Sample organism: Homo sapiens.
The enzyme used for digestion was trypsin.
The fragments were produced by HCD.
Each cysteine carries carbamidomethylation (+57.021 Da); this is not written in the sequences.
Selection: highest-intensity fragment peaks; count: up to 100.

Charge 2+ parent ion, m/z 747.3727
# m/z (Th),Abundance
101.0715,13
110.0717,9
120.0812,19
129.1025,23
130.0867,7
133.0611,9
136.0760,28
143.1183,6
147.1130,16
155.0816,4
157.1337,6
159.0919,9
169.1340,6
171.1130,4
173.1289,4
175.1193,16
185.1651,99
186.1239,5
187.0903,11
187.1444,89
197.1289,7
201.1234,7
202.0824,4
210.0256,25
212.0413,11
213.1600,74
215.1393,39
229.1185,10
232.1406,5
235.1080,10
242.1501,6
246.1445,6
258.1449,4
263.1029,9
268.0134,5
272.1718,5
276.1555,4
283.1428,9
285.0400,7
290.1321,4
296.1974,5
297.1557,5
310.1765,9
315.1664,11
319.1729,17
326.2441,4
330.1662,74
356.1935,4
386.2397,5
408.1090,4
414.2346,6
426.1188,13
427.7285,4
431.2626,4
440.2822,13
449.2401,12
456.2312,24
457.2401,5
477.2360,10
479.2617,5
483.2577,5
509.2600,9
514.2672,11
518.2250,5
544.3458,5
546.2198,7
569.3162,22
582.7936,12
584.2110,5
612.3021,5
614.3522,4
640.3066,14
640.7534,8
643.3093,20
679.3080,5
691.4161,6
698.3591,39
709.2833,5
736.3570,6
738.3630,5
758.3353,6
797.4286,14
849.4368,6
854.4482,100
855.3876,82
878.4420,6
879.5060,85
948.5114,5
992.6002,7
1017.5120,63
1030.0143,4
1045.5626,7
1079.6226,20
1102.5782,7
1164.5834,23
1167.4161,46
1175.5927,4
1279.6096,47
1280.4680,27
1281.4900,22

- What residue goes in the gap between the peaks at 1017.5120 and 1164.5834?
  The observed gap, 147.0714, agrees with the residue mass of phenylalanine (F), 147.0684.

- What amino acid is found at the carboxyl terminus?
  Arginine, symbol R.

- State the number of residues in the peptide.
  Residue count: 13.

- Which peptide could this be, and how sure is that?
  TLDFYGVELHSGR, 0.99

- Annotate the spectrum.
  110.0717 [imm. H], 120.0812 [imm. F], 136.0760 [imm. Y], 175.1193 [y1], 187.1444 [a2], 197.1289 [b2-H2O], 201.1234 [int. LD-CO], 215.1393 [b2], 229.1185 [int. LD], 232.1406 [y2], 235.1080 [int. DF-CO], 263.1029 [int. DF], 319.1729 [y3], 330.1662 [b3], 427.7285 [y8^2], 449.2401 [a4], 456.2312 [y4], 477.2360 [b4], 479.2617 [int. VELH], 509.2600 [y9^2], 569.3162 [y5], 582.7936 [y10^2], 679.3080 [b6-H2O], 698.3591 [y6], 738.3630 [prec-H2O^2], 797.4286 [y7], 854.4482 [y8], 1017.5120 [y9], 1164.5834 [y10], 1279.6096 [y11]